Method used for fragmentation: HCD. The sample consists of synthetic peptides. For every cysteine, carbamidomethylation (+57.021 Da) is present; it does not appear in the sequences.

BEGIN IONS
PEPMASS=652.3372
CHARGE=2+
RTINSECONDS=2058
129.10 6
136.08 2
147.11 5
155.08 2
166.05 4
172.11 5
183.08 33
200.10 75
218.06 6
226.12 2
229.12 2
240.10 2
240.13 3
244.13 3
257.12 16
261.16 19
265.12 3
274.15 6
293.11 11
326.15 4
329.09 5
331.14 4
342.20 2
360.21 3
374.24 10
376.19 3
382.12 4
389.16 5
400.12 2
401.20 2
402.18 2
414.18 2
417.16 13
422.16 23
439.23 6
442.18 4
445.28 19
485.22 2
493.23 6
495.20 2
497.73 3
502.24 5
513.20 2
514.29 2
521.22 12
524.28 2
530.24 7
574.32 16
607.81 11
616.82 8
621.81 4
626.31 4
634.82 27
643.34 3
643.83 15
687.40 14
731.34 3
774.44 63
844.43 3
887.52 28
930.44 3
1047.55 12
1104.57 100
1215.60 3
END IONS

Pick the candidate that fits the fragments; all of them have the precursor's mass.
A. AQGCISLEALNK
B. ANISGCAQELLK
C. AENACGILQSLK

Option A, AQGCISLEALNK. b and y ions that find a matching peak: 17 for A, 2 for B and 2 for C.

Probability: 0.99
Ion assignments: 147.11 y1, 261.16 y2, 374.24 y3, 445.28 y4, 574.32 y5, 687.40 y6, 774.44 y7, 887.52 y8, 1047.55 y9, 524.28 y9(2+), 1104.57 y10, 616.82 y11(2+), 200.10 b2, 257.12 b3, 417.16 b4, 530.24 b5, 930.44 b9, 129.10 y1-H2O, 244.13 y2-NH3, 1215.60 y11-NH3, 607.81 y11-H2O(2+), 183.08 b2-NH3, 240.10 b3-NH3, 172.11 a2, 389.16 a4, 502.24 a5, 643.34 precursor-H2O(2+), 643.83 precursor-NH3(2+), 218.06 int GC, 331.14 int GCI, 401.20 int SLEA